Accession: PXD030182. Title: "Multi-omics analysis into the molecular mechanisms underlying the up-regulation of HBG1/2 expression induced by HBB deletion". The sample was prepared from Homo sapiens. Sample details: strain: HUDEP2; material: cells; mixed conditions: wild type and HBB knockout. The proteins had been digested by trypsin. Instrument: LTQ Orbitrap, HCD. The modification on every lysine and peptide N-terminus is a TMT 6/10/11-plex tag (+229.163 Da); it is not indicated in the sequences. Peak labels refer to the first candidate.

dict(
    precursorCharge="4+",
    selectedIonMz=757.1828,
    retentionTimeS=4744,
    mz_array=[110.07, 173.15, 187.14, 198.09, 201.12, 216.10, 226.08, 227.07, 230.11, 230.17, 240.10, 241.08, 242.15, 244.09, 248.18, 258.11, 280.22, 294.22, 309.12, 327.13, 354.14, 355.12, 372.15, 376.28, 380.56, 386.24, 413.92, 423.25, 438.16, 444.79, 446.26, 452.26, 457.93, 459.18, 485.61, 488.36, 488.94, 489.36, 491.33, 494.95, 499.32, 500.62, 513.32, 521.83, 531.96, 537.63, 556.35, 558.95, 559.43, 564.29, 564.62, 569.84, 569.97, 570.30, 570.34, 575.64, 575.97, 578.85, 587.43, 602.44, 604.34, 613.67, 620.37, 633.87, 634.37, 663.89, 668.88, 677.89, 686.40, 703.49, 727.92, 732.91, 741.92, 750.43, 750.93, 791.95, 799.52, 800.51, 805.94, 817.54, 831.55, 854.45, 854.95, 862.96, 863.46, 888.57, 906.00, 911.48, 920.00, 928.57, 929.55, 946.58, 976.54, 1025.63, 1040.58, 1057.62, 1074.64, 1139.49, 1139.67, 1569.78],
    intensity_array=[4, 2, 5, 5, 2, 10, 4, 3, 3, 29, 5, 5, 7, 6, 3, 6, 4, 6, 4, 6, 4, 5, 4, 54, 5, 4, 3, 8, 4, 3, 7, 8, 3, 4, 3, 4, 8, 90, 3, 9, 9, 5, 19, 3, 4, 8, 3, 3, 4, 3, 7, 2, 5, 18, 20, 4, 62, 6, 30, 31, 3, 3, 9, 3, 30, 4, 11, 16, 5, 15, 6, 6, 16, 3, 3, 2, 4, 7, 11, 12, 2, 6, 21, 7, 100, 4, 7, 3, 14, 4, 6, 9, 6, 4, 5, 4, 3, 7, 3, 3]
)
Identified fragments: 110.07 [imm(H)]; 198.09 [int. QS-H2O]; 216.10 [int. QS]; 230.11 [int. QE-CO]; 230.17 [cleaved tag]; 240.10 [int. QE-H2O]; 242.15 [int. LQ]; 244.09 [int. QD]; 258.11 [int. QE]; 294.22 [b1²⁺]; 372.15 [int. QQD]; 376.28 [y1]; 380.56 [b6³⁺]; 423.25 [b7³⁺]; 444.79 [b4²⁺]; 452.26 [b8³⁺]; 459.18 [int. SQQD]; 489.36 [y2]; 494.95 [b9³⁺]; 513.32 [b5²⁺]; 537.63 [b10³⁺]; 559.43 [a1]; 570.34 [b6²⁺]; 575.97 [b11³⁺]; 587.43 [b1]; 602.44 [y3]; 613.67 [b12³⁺]; 634.37 [b7²⁺]; 668.88 [b8-H2O²⁺]; 677.89 [b8²⁺]; 703.49 [y4]; 732.91 [b9-H2O²⁺]; 741.92 [b9²⁺]; 799.52 [y5-H2O]; 800.51 [y5-NH3]; 805.94 [b10²⁺]; 817.54 [y5]; 831.55 [b3]; 854.45 [b11-H2O²⁺]; 854.95 [b11-NH3²⁺]; 863.46 [b11²⁺]; 888.57 [b4]; 911.48 [b12-NH3²⁺]; 920.00 [b12²⁺]; 928.57 [y6-H2O]; 929.55 [y6-NH3]; 946.58 [y6]; 976.54 [b13²⁺]; 1025.63 [b5]; 1057.62 [y7-NH3]; 1074.64 [y7]; 1139.67 [b6]
Best match: KPFGHNQSQQDILQENTILK, 99%
Molecular formula: C126[13C]12H224N33[15N]3O39
Share of listed intensity explained: 77%
Cleavages seen: 18 of 19
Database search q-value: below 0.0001
Neutral mass: 3024.702 Da
Order not fixed by the main ion series: P2-F3